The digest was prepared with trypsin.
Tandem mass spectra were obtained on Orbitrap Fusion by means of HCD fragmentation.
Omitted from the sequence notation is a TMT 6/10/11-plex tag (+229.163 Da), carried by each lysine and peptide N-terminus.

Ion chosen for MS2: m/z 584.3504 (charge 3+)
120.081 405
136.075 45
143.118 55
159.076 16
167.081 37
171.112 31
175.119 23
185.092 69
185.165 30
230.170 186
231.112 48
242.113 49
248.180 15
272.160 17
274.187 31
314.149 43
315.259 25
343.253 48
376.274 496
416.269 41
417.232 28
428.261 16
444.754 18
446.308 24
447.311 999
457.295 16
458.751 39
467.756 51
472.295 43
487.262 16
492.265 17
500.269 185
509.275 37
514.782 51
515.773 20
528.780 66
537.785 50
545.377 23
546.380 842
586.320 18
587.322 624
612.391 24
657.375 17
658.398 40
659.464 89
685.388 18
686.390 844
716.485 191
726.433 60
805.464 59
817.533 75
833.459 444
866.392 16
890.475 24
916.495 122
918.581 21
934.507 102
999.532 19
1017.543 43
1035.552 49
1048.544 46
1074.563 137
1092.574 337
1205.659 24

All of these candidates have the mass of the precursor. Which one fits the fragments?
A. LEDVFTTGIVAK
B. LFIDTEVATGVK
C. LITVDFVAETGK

Option A: LEDVFTTGIVAK.

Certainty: 0.99
Annotated peaks:
m/z 120.081: immonium F
m/z 143.118: internal GI-28
m/z 159.076: internal TG
m/z 171.112: internal GI
m/z 230.170: intact tag
m/z 272.160: internal TGI
m/z 315.259: a1
m/z 343.253: b1
m/z 376.274: y1
m/z 447.311: y2
m/z 472.295: b2
m/z 546.380: y3
m/z 587.322: b3
m/z 658.398: a4
m/z 659.464: y4
m/z 686.390: b4
m/z 716.485: y5
m/z 805.464: a5
m/z 817.533: y6
m/z 833.459: b5
m/z 916.495: b6-18
m/z 918.581: y7
m/z 934.507: b6
m/z 1017.543: b7-18
m/z 1035.552: b7
m/z 1074.563: b8-18
m/z 1092.574: b8
m/z 1205.659: b9